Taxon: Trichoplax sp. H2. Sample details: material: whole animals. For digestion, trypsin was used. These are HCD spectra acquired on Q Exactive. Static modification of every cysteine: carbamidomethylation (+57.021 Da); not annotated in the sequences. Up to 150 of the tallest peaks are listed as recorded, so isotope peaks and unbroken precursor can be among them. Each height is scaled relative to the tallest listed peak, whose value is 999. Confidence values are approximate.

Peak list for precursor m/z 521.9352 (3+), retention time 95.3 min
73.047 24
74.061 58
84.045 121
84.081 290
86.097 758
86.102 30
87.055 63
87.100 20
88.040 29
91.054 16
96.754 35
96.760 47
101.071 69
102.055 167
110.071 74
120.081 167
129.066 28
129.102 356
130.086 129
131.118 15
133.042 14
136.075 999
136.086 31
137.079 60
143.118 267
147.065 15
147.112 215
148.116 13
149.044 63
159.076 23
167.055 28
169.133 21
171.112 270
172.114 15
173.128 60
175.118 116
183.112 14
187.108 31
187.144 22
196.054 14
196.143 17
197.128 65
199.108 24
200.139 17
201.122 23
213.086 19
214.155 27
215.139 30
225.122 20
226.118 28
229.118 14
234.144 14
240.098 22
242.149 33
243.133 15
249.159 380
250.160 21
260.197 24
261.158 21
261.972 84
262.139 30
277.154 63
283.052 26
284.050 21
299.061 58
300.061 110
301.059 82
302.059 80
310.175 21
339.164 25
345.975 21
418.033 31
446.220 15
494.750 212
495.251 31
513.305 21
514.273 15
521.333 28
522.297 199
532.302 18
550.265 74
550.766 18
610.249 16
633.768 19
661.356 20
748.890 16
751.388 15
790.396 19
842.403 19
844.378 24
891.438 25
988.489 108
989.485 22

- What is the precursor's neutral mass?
  1562.784 Da, found by subtracting 1.00728 from the m/z and multiplying the difference by 3.

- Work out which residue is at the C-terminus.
  K, lysine.

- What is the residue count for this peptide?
  13 residues.

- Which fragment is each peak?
  y1 +K at 147.112; y1++ at 74.061; y4 +EQK at 532.302; y5 +E at 661.356; y6 +E at 790.396; y7 +T at 891.438; y7++ at 446.220; y8 +P at 988.489; y8++ at 494.750; b2 +YL at 277.154; y1-H2O at 129.102; y1-NH3 at 130.086; y9-H2O++ at 550.265; a2 at 249.159; int(LG-CO) at 143.118; int(LG) at 171.112; int(PT) at 199.108; int(LE-CO) at 215.139; int(LE-H2O) at 225.122; int(LE) at 243.133; imm. E-H2O at 84.045; imm. K-NH3 at 84.081; imm. L/I at 86.097; imm. Q at 101.071; imm. E at 102.055; imm. Y at 136.075; imm. L/I 13C at 87.100; imm. Y 13C at 137.079; y1 13C at 148.116; int(LG) 13C at 172.114; a2 13C at 250.160; y8++ 13C at 495.251; y9-H2O++ 13C at 550.766; y8 13C at 989.485

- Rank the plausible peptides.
  YLGLEPTEEEQKK
Match confidence: near certain, 99%
Could also be: nothing close

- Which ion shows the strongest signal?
  m/z 136.075 is identified as imm. Y, representing the immonium ion of tyrosine.